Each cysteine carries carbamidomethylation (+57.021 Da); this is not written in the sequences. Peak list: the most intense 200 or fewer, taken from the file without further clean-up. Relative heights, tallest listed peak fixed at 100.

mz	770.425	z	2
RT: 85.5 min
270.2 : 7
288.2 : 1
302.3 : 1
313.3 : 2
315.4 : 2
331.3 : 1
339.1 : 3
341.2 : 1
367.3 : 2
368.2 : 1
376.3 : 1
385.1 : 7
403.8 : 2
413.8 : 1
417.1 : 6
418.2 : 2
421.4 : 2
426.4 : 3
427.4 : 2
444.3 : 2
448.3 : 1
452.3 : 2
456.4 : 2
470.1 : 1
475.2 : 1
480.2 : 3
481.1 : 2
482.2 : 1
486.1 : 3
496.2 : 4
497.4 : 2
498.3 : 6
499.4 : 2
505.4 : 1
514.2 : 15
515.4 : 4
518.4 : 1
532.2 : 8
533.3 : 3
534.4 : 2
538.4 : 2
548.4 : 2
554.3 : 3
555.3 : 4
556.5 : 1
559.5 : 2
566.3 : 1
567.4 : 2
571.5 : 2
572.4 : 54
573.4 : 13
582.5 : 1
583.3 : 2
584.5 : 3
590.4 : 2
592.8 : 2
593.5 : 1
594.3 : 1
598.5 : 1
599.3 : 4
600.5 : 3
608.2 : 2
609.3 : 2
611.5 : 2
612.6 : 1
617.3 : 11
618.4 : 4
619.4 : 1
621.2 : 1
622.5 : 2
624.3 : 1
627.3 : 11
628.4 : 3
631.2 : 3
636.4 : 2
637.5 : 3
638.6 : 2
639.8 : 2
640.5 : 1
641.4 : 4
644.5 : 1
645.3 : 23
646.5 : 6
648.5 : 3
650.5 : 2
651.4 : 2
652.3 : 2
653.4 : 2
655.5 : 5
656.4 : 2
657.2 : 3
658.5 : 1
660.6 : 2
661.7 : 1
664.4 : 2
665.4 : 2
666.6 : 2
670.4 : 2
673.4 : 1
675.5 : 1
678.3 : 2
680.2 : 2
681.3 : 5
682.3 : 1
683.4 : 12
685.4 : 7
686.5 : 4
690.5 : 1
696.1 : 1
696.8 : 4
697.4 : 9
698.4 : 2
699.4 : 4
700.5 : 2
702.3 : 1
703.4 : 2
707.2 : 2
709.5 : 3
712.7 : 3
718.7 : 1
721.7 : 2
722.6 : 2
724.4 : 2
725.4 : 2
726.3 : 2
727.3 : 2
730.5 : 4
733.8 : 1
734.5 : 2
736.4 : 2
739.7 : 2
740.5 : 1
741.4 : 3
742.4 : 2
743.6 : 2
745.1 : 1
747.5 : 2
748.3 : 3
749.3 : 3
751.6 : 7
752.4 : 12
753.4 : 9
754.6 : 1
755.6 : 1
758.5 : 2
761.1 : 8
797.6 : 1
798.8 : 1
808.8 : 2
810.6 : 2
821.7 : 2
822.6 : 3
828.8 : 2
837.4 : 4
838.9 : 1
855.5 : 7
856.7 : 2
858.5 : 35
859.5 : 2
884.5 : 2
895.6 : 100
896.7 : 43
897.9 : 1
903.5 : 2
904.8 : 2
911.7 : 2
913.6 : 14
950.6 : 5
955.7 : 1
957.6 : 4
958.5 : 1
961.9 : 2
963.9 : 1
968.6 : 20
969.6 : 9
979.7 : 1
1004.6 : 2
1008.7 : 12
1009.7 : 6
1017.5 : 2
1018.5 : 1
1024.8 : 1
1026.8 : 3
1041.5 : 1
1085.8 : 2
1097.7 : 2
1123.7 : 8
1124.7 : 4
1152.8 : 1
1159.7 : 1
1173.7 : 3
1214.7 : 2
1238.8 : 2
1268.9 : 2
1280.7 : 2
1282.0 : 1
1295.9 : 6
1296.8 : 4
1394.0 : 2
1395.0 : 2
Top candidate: FPGDDIPIIPGSALK - high
Matched intensity: 46%; Cleavages seen: 7 of 14; Neutral mass: 1538.835 Da; Stretches of unproven order: F1-D4, P10-A13, L14-K15
Fragment annotation:
- y9, 895.6
- y6, 572.4
- y9 isotope, 896.7
- b6, 645.3
- b9, 968.6
- b5-H2O, 514.2
- y6 isotope, 573.4
- y10, 1008.7
- a6, 617.3
- b6-H2O, 627.3
- b9 isotope, 969.6
- b5, 532.2
- y11, 1123.7
- b8, 855.5
- y7, 685.4
- b4, 417.1
- y10 isotope, 1009.7
- b9-H2O, 950.6
- y11 isotope, 1124.7
- b8-H2O, 837.4
- b5-H2O isotope, 515.4
- y6-NH3, 555.3
- b6-H2O isotope, 628.4
- b5 isotope, 533.3
- b13, 1280.7
- b7-H2O, 724.4
- b7, 742.4
- b8 isotope, 856.7
- b4 isotope, 418.2
- y6-NH3 isotope, 556.5

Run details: Species sampled: Myxococcus xanthus DK 1622. Experimental condition: strain: DK1622; material: colony cells from interaction zone; medium: CTT agar (1.5%); pairing: wild type with wild type (non-boundary); genotype: wild type. Cleavage enzyme: trypsin. MS/MS on LTQ Orbitrap Velos, fragmentation by CID. Fragment tolerance: 0.5 m/z.